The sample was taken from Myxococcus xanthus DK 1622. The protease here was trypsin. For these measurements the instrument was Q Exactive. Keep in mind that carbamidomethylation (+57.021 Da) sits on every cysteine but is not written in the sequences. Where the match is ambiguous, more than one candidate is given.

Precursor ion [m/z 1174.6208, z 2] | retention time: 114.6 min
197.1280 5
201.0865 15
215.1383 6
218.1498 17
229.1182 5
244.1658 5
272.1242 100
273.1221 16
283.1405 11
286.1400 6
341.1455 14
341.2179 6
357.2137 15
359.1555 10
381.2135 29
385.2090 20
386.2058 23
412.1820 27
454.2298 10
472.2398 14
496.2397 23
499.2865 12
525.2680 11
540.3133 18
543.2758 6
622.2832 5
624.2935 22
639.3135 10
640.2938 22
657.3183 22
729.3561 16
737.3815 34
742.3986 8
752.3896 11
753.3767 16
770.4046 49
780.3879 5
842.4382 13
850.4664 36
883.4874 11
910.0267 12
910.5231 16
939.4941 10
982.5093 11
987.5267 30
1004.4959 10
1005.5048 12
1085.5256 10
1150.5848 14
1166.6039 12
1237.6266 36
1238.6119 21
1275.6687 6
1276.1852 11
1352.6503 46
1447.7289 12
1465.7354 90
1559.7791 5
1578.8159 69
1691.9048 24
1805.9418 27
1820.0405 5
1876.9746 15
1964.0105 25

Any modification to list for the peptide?
The answer is no.

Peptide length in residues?
The peptide is 21 residues long.

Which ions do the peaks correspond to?
218.1498 [y2 +AK], 381.2135 [y3 +Y], 496.2397 [y4 +D], 624.2935 [y5 +Q], 737.3815 [y6 +L], 850.4664 [y7 +L], 987.5267 [y8 +H], 1150.5848 [y9 +Y], 1237.6266 [y10 +S], 1352.6503 [y11 +D], 1465.7354 [y12 +L], 1578.8159 [y13 +I], 1691.9048 [y14 +L], 1805.9418 [y15 +N], 1876.9746 [y16 +A], 1964.0105 [y17 +S], 982.5093 [y17(2+)], 272.1242 [b3 +AAE], 385.2090 [b4 +I], 472.2398 [b5 +S], 543.2758 [b6 +A], 657.3183 [b7 +N], 770.4046 [b8 +L], 883.4874 [b9 +I], 1447.7289 [y12-H2O], 454.2298 [b5-H2O], 525.2680 [b6-H2O], 639.3135 [b7-H2O], 640.2938 [b7-NH3], 752.3896 [b8-H2O], 753.3767 [b8-NH3], 357.2137 [a4], 201.0865 [int(AE)], 229.1182 [int(LD)], 341.2179 [int(NLI)], 386.2058 [int(ISAN)]

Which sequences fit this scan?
{"AAEISANLILDSYHLLQDYAK": "good"}

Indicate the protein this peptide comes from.
Tetratricopeptide repeat protein (MXAN_4870, Q1D2U5), residues 662 to 682.

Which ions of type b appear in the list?
b3, b4, b5, b6, b7, b8 and b9.